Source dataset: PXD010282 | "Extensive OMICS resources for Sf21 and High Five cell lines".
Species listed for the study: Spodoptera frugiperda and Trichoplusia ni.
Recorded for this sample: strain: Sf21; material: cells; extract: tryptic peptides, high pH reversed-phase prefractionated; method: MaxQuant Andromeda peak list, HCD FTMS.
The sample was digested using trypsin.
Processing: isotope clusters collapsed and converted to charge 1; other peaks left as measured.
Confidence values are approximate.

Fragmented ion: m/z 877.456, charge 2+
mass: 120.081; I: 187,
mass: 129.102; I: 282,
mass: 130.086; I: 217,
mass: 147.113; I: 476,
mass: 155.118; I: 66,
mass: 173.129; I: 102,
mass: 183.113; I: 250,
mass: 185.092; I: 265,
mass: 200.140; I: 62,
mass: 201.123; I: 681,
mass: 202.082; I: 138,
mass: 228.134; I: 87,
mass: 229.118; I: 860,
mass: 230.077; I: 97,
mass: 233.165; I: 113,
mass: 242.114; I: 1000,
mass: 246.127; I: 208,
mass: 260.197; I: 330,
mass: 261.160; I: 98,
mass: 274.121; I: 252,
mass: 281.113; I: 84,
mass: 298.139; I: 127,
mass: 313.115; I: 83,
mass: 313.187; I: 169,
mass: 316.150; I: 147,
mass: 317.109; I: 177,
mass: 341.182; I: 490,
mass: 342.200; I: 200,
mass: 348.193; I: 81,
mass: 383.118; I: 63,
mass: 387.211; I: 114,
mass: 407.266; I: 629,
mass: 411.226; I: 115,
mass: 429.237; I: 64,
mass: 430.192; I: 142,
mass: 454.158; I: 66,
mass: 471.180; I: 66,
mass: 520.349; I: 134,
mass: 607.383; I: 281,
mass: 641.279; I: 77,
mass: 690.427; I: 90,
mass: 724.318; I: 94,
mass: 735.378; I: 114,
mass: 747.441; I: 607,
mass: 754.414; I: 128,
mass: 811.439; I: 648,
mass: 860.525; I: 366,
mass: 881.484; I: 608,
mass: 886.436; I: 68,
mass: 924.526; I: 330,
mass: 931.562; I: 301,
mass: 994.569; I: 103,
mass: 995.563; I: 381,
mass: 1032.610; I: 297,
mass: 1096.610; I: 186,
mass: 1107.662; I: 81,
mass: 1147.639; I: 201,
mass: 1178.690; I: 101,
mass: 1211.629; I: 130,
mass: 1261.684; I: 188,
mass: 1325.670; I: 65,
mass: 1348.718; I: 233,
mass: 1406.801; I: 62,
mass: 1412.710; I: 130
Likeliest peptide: LDLSNDTALGM[Oxidation]SIFLK
Match probability: 99%
Lower-ranked matches: none in contention
Elemental formula: C77H128N18O26S
Intensity explained: 67%
Cleavages seen: 14 of 15
Precursor neutral mass: 1752.897 Da
Order not shown by the fragments: L1-D2
Fragment assignments: 147.11 [y1], 260.20 [y2], 407.27 [y3], 520.35 [y4], 607.38 [y5], 754.41 [y6], 811.44 [y7], 924.53 [y8], 995.56 [y9], 1096.61 [y10], 1211.63 [y11], 1325.67 [y12], 1412.71 [y13], 229.12 [b2], 342.20 [b3], 429.24 [b4], 129.10 [y1-H2O], 130.09 [y1-NH3], 747.44 [y7-CH4SO], 860.53 [y8-CH4SO], 931.56 [y9-CH4SO], 1032.61 [y10-CH4SO], 1147.64 [y11-CH4SO], 1261.68 [y12-CH4SO], 1348.72 [y13-CH4SO], 411.23 [b4-H2O], 641.28 [b6-NH3], 201.12 [a2], 202.08 [int(SN)], 230.08 [int(ND)], 233.17 [int(IF-CO)], 261.16 [int(IF)], 298.14 [int(DLS-H2O)], 316.15 [int(DLS)], 317.11 [int(SND)], 348.19 [int(SIF)], 430.19 [int(DLSN)], 120.08 [F immonium]